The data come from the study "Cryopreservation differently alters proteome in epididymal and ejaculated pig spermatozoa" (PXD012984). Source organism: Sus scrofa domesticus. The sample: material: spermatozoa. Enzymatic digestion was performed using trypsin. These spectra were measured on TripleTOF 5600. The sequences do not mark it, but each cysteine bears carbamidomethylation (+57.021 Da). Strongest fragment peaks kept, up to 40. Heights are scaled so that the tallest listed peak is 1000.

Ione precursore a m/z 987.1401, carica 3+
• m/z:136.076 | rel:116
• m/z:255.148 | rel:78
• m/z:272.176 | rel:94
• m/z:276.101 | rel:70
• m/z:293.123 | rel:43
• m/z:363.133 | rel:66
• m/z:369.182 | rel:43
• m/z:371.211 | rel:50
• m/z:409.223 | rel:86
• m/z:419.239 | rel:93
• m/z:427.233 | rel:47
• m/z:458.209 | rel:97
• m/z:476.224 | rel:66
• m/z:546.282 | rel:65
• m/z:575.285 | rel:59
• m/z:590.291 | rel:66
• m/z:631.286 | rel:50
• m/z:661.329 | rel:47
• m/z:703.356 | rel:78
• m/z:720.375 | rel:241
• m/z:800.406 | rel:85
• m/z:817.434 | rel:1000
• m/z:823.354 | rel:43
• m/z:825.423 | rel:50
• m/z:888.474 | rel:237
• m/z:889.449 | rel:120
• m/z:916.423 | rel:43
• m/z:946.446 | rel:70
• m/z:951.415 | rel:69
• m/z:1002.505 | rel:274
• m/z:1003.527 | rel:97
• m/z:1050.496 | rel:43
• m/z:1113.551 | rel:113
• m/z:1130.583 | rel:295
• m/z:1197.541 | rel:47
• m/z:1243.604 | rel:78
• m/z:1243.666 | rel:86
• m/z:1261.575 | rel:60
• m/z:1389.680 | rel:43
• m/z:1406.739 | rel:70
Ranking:
1. M(+15.99)QSLVQWGLDSYEYLQNAPPGFFPR 99%
Mods: oxidation on M1
Calculated mass: 2958.4011 Da
Error: -0.9 ppm
Share of listed intensity explained: 80%
Bond coverage: 16 of 24
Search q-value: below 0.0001
Protein match: MICOS complex subunit (APOO, A0A8D1MC70)
Residues: 89-113
Precursor neutral mass: 2958.398 Da
Peak assignments:
817.434 → y7
1130.583 → y10
1002.505 → y9
720.375 → y6
888.474 → y8
136.076 → imm(Y)
1113.551 → y10-NH3
458.209 → b4-H2O
272.176 → y2
419.239 → y3
409.223 → y7(2+)
1243.666 → y11
800.406 → y7-NH3
255.148 → y2-NH3
703.356 → b6
1406.739 → y12
276.101 → b2
946.446 → b8
363.133 → b3
476.224 → b4
1261.575 → b11
575.285 → b5
825.423 → b7-CH4SO
427.233 → internal LQNA
1389.680 → y12-NH3